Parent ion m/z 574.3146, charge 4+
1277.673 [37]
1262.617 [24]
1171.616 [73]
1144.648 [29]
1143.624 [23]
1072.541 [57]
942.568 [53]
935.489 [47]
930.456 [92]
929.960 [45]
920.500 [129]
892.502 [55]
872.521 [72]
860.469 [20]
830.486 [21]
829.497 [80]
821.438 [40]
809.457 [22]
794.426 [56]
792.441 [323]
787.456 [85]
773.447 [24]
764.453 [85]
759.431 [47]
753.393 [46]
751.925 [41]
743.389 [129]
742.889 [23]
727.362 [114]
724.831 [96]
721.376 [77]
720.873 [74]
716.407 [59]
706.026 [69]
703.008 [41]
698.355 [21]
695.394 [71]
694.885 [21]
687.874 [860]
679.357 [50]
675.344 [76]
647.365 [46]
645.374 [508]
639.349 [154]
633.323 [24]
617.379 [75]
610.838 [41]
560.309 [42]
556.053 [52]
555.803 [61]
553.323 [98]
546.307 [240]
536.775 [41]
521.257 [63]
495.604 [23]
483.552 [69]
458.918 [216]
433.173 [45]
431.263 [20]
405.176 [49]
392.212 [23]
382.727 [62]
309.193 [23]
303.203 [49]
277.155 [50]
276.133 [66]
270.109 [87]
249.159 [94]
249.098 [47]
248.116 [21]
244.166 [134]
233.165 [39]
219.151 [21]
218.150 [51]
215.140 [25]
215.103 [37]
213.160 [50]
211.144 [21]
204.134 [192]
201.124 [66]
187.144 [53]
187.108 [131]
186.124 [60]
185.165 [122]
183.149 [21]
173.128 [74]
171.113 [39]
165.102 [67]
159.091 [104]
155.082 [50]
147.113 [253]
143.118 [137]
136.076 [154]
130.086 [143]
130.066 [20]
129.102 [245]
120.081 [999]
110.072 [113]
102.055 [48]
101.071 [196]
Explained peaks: 147.11 is y(1); 204.13 is y(2); 303.20 is y(3); 431.26 is y(5); 560.31 is y(6); 716.41 is y(7); 829.50 is y(8); 942.57 is y(9); 553.32 is y(10)++; 610.84 is y(11)++; 639.35 is y(12)++; 687.87 is y(13)++; 458.92 is y(13)+++; 546.31 is b(4); 645.37 is b(5); 792.44 is b(6); 920.50 is b(7); 129.10 is y(1)-H2O; 130.09 is y(1)-NH3; 186.12 is y(2)-H2O; 187.11 is y(2)-NH3; 679.36 is y(13)-NH3++; 743.39 is y(14)-NH3++; 617.38 is a(5); 892.50 is a(7); 143.12 is int AV-CO; 155.08 is int PG; 171.11 is int AV; 249.16 is int YI-CO; 270.11 is int PGD; 276.13 is int FQ; 277.16 is int YI; 433.17 is int PGDY; 101.07 is imm. Q; 102.06 is imm. E; 120.08 is imm. F; 136.08 is imm. Y
First choice: LRFEVFQPGDYIIREGAVGK (prob. 0.99)
Modifications: none
Formula: C106H164N28O29
Calculated monoisotopic mass: 2293.2219 Da
Precursor error: +3.2 ppm
Matched intensity: 65%
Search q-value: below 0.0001
Source protein: Potassium/sodium hyperpolarization-activated cyclic nucleotide-gated channel 1 (Hcn1, O88704)
Measured neutral mass: 2293.229 Da
Order taken from the database: L1-E4, G16-A17

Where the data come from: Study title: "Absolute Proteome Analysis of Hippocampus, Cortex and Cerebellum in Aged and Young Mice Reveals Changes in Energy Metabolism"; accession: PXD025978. Sample source (organism): Mus musculus. Sample conditions: strain: C57BL/10J; extract: SDS lysate, MED FASP LysC and trypsin digest. Proteins were subjected to digestion with trypsin. How were the spectra acquired? On Q Exactive HF, using HCD.